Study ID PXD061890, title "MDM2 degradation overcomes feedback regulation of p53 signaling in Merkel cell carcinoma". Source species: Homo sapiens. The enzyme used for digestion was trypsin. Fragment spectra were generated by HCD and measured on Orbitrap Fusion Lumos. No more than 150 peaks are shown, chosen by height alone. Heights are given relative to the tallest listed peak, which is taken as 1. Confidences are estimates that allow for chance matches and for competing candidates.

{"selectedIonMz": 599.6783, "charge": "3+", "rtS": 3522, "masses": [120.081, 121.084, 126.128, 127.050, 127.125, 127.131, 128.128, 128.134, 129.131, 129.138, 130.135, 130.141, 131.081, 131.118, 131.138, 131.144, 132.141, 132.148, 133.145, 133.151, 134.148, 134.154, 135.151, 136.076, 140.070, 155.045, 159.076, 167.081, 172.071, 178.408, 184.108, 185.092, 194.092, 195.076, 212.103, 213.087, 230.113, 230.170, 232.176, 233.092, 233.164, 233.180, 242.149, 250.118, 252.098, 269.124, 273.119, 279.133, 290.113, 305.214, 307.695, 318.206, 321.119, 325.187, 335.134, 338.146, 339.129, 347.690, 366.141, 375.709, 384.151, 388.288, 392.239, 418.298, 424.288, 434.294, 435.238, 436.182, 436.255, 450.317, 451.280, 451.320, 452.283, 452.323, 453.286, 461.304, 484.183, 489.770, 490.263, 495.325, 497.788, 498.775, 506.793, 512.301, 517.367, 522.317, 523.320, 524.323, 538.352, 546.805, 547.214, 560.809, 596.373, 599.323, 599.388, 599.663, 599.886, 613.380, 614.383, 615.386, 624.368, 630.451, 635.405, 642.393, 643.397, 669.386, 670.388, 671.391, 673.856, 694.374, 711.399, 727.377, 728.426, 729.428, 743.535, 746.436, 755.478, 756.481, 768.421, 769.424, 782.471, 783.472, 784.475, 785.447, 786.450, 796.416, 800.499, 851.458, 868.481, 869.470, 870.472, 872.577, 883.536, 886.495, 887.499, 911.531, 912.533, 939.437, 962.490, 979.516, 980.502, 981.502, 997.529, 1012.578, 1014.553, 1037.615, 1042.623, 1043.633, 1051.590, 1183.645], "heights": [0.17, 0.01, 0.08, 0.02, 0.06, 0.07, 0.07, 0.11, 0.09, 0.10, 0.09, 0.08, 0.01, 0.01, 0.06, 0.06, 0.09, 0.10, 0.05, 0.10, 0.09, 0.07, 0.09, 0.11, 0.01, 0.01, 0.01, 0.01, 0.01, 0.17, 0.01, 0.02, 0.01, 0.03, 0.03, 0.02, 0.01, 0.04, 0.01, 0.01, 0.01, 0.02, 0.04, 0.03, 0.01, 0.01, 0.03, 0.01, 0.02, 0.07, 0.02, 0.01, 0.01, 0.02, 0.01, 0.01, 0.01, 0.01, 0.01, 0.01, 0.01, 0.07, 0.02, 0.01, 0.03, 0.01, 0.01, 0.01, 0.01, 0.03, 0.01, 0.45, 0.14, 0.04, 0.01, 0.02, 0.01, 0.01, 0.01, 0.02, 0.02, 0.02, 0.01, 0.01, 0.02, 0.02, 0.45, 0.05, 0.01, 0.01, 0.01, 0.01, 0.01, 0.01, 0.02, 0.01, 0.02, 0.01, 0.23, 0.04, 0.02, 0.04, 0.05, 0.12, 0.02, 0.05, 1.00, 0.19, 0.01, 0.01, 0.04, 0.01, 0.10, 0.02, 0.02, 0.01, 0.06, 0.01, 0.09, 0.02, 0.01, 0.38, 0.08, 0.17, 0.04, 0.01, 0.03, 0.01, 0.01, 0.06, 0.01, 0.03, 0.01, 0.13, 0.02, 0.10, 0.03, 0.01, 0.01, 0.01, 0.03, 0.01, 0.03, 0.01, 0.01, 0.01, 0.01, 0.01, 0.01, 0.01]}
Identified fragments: 451.320 (y1+); 614.383 (y2+); 307.695 (y2++); 728.426 (y3+); 785.447 (y4+); 886.495 (y5+); 1014.553 (y6+); 452.283 (b1+); 523.320 (b2+); 670.388 (b3+); 783.472 (b4+); 911.531 (b5+); 1012.578 (b6+); 1183.645 (b8+); 434.294 (y1-NH3+); 596.373 (y2-H2O+); 711.399 (y3-NH3+); 768.421 (y4-NH3+); 868.481 (y5-H2O+); 869.470 (y5-NH3+); 435.238 (y5-NH3++); 997.529 (y6-NH3+); 498.775 (y6-H2O++); 1051.590 (b7-H2O+); 424.288 (a1+); 495.325 (a2+); 642.393 (a3+); 755.478 (a4+); 883.536 (a5+); 131.081 (int(TG-CO)); 159.076 (int(TG)); 172.071 (int(GN)); 212.103 (int(QT-H2O)); 230.113 (int(QT)); 242.149 (int(LQ)); 273.119 (int(TGN)); 335.134 (int(GNY)); 436.182 (int(TGNY)); 490.263 (int(FLQT)); 120.081 (Imm-F); 136.076 (Imm-Y); 305.214 (cleaved tag); 126.128 (reporter ion); 127.125 (reporter ion); 127.131 (reporter ion); 128.128 (reporter ion); 128.134 (reporter ion); 129.131 (reporter ion); 129.138 (reporter ion); 130.135 (reporter ion); 130.141 (reporter ion); 131.138 (reporter ion); 131.144 (reporter ion); 132.141 (reporter ion); 132.148 (reporter ion); 133.145 (reporter ion); 133.151 (reporter ion); 134.148 (reporter ion); 134.154 (reporter ion); 135.151 (reporter ion); 121.084 (Imm-F isotope); 452.323 (y1+ isotope); 453.286 (b1+ isotope); 524.323 (b2+ isotope); 615.386 (y2+ isotope); 643.397 (a3+ isotope); 671.391 (b3+ isotope); 729.428 (y3+ isotope); 756.481 (a4+ isotope); 769.424 (y4-NH3+ isotope); 784.475 (b4+ isotope); 786.450 (y4+ isotope); 870.472 (y5-NH3+ isotope); 887.499 (y5+ isotope); 912.533 (b5+ isotope)
Possible peptides:
1. [TMTpro]-FAFLQTGNYK[TMTpro]	99%
Elemental formula: C73[13C]14H131N15[15N]4O21
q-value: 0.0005
Protein's organism: Homo sapiens
Precursor neutral mass: 1796.013 Da
Termini: one end was not made by the enzyme
Residues the ladder does not order: none